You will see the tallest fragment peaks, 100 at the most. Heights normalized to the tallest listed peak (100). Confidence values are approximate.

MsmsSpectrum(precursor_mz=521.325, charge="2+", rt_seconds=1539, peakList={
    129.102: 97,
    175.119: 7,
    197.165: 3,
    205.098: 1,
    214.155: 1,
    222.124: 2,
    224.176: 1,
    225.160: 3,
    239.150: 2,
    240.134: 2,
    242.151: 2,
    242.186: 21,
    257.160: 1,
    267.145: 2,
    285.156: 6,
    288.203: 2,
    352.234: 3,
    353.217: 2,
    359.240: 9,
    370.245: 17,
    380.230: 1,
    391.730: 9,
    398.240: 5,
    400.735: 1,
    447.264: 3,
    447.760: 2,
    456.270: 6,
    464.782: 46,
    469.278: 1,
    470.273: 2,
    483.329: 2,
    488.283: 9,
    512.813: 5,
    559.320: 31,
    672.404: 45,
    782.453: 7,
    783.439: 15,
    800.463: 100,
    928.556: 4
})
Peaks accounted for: 175.119: y1; 288.203: y2; 359.240: y3; 488.283: y4; 559.320: y5; 672.404: y6; 800.463: y7; 400.735: y7++; 928.556: y8; 464.782: y8++; 242.186: b2; 370.245: b3; 483.329: b4; 470.273: y4-H2O; 782.453: y7-H2O; 783.439: y7-NH3; 391.730: y7-H2O++; 456.270: y8-NH3++; 224.176: b2-H2O; 225.160: b2-NH3; 352.234: b3-H2O; 353.217: b3-NH3; 512.813: precursor-NH3++; 214.155: internal-QL-CO; 242.151: internal-QL; 257.160: internal-KQ
Rank 1: IKQLAEALR (prob. 99%)
PTMs: none | Formula: C46H84N14O13 | Intensity explained: 73% | Cleavages seen: 8 of 8 | Observed mass: 1040.635 Da | Residues whose order the peaks leave open: none

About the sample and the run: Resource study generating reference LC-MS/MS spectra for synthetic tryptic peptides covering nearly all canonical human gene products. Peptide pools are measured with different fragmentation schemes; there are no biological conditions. Sample conditions: run type: standard. Fragmentation used: HCD. The peptides are synthetic standards.